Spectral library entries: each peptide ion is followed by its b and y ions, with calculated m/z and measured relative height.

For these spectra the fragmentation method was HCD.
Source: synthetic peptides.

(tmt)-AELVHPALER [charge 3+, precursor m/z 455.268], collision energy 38
- 543.334 | 100 b3
- 585.336 | 98 y5
- 642.402 | 64 b4
- 430.250 | 55 b2
- 488.283 | 32 y4
- 175.119 | 26 y1
- 293.171 | 19 y5 2+
- 417.246 | 15 y3
- 301.207 | 6 b1
- 390.234 | 6 b5 2+
- 722.394 | 6 y6
- 304.162 | 3 y2
- 361.701 | 3 y6 2+
- 779.461 | 3 b5
- 474.279 | 2 b7 2+
- 821.463 | 1 y7

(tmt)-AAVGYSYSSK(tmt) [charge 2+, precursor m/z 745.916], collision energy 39
- 372.244 | 100 b2
- 301.207 | 63 b1
- 471.313 | 44 b3
- 528.334 | 36 b4
- 1020.520 | 32 y7
- 550.340 | 31 y3
- 376.276 | 27 y1
- 463.308 | 26 y2
- 800.435 | 25 y5
- 691.398 | 21 b5
- 713.403 | 21 y4
- 778.430 | 20 b6
- 1190.625 | 11 y9
- 963.498 | 10 y6
- 1119.588 | 10 y8
- 941.493 | 7 b7
- 1028.525 | 6 b8
- 1115.557 | 2 b9

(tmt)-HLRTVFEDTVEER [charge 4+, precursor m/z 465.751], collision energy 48
- 175.119 | 100 y1
- 433.204 | 76 y3
- 304.162 | 68 y2
- 367.229 | 36 b1
- 369.235 | 28 b4 2+
- 418.769 | 28 b5 2+
- 318.711 | 26 b3 2+
- 532.273 | 24 y4
- 614.338 | 18 b8 2+
- 492.303 | 15 b6 2+
- 556.824 | 13 b7 2+
- 480.313 | 12 b2
- 633.320 | 5 y5
- 184.118 | 4 b1 2+
- 748.347 | 3 y6
- 836.530 | 3 b5
- 636.414 | 2 b3

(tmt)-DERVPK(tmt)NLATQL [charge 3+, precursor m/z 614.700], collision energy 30
- 749.451 | 100 y11 2+
- 345.197 | 84 b1
- 741.446 | 24 b9 2+
- 791.969 | 21 b10 2+
- 315.674 | 17 b3 2+
- 684.930 | 14 y10 2+
- 705.927 | 14 b8 2+
- 260.160 | 12 y2
- 365.208 | 9 b4 2+
- 474.240 | 9 b2
- 132.102 | 7 y1
- 361.208 | 7 y3
- 649.385 | 7 b7 2+
- 855.999 | 5 b11 2+
- 1113.683 | 3 y8

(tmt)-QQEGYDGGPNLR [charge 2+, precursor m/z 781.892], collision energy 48
- 175.119 | 100 y1
- 358.229 | 97 b1
- 486.287 | 56 b2
- 613.342 | 43 y6
- 672.351 | 36 b4
- 615.330 | 31 b3
- 288.203 | 16 y2
- 950.442 | 12 b6
- 307.174 | 7 y6 2+
- 499.299 | 6 y4
- 1007.463 | 6 b7
- 556.320 | 5 y5
- 835.415 | 5 b5
- 1064.485 | 4 b8
- 402.246 | 2 y3
- 728.369 | 2 y7
- 948.453 | 2 y9

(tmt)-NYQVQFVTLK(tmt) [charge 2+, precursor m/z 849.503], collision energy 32
- 635.335 | 100 b3
- 376.276 | 77 y1
- 590.407 | 75 y3
- 862.462 | 65 b5
- 734.403 | 63 b4
- 344.213 | 60 b1
- 964.603 | 53 y6
- 1009.530 | 49 b6
- 507.276 | 46 b2
- 836.544 | 46 y5
- 1108.599 | 44 b7
- 489.360 | 41 y2
- 689.476 | 39 y4
- 1063.671 | 35 y7
- 1209.646 | 23 b8
- 1191.730 | 21 y8
- 1354.793 | 15 y9
- 1322.731 | 10 b9